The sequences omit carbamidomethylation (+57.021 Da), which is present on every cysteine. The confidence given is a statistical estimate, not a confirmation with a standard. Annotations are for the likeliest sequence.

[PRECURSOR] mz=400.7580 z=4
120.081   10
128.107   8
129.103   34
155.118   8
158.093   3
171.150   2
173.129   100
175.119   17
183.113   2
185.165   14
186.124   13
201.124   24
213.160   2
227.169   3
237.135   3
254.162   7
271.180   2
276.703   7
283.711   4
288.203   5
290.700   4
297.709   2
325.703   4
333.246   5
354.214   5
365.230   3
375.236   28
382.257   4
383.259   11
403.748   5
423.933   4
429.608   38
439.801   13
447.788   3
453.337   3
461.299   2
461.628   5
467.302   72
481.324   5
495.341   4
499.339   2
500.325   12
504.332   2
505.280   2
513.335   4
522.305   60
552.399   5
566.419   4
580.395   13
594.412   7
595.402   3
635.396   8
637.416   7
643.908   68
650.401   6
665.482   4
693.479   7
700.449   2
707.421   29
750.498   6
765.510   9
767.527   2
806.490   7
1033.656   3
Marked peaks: 120.081 [Imm-F], 158.093 [y1-NH3], 173.129 [a2], 175.119 [y1], 183.113 [b2-H2O], 185.165 [internal VI-CO], 186.124 [internal GK], 201.124 [b2], 213.160 [internal VI], 254.162 [internal PR], 271.180 [y2-NH3], 288.203 [y2], 325.703 [y5++], 354.214 [y6++], 375.236 [y3], 382.257 [internal PRK], 403.748 [y7++], 429.608 [y11+++], 467.302 [y12+++], 481.324 [internal PRKV], 495.341 [internal IPRK], 500.325 [y13+++], 505.280 [y4-NH3], 522.305 [y4], 580.395 [internal PRKVV], 635.396 [y11-NH3++], 637.416 [internal PRKVVG], 643.908 [y11++], 650.401 [y5], 700.449 [y12++], 707.421 [y6], 806.490 [y7], 1033.656 [y9]
Peptide: TVIPRKVVGKFSIR [confident, 99%]
Mods: none
Theoretical neutral mass: 1598.9984 Da
Precursor mass error: +2.8 ppm
Bonds covered: 11 of 13
Protein match: Cytosolic non-specific dipeptidase (CNDP2, Q96KP4)
Protein's organism: Homo sapiens
Order not shown by the fragments: P4-R5, K6-V7

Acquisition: Source species: Homo sapiens. Protein cleavage by trypsin. Tandem mass spectra were obtained by HCD.